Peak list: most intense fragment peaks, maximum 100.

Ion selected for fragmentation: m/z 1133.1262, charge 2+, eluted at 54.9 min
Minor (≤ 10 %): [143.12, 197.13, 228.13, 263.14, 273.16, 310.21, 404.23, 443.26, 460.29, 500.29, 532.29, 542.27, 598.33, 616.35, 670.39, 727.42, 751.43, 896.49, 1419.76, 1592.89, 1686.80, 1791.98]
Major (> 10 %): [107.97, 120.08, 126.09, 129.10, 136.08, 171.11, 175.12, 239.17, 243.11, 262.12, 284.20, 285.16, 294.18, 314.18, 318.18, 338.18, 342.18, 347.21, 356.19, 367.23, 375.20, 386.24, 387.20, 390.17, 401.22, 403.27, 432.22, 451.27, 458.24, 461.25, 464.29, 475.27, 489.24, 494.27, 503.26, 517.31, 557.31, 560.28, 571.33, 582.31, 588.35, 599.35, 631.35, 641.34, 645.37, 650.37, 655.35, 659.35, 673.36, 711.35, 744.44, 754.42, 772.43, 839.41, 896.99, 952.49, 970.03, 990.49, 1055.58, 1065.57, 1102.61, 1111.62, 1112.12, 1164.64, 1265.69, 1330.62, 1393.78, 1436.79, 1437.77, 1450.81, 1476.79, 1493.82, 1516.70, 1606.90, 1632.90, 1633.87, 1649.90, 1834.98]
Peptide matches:
- IGLFGGAGVGK[+43.0058]TVLIQEMIYR (confidence 0.90)
PTMs: carbamylation on K11
Elemental formula: C103H169N27O28S
Theoretical neutral mass: 2264.2351 Da
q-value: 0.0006
Organism: Streptomyces coelicolor
Precursor neutral mass: 2264.238 Da
Labelled peaks: 120.08 is Imm-F; 136.08 is Imm-Y; 143.12 is a2; 171.11 is b2; 175.12 is y1; 228.13 is AGV internal; 243.11 is GGAG internal; 262.12 is FGG internal; 284.20 is b3; 285.16 is GAGV internal; 318.18 is GLF internal; 338.18 is y2; 375.20 is GLFG internal; 451.27 is y3; 582.31 is y4; 588.35 is a7; 598.33 is b7-H2O; 616.35 is b7; 655.35 is b8-H2O; 673.36 is b8; 711.35 is y5; 744.44 is a9; 754.42 is b9-H2O; 772.43 is b9; 839.41 is y6; 952.49 is y7; 1065.57 is y8; 1164.64 is y9; 1265.69 is y10; 1419.76 is y11-NH3; 1436.79 is y11; 1476.79 is y12-NH3; 1493.82 is y12; 1592.89 is y13; 1649.90 is y14; 1834.98 is y17

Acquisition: organism=Streptomyces coelicolor. Recorded for this sample: strain: M145; material: mycelium cells; medium: TSB with 50 mM glucose; time: log phase, 2 days. Proteins were proteolysed with trypsin. For these measurements the instrument was Q Exactive HF-X and fragmentation was done by HCD.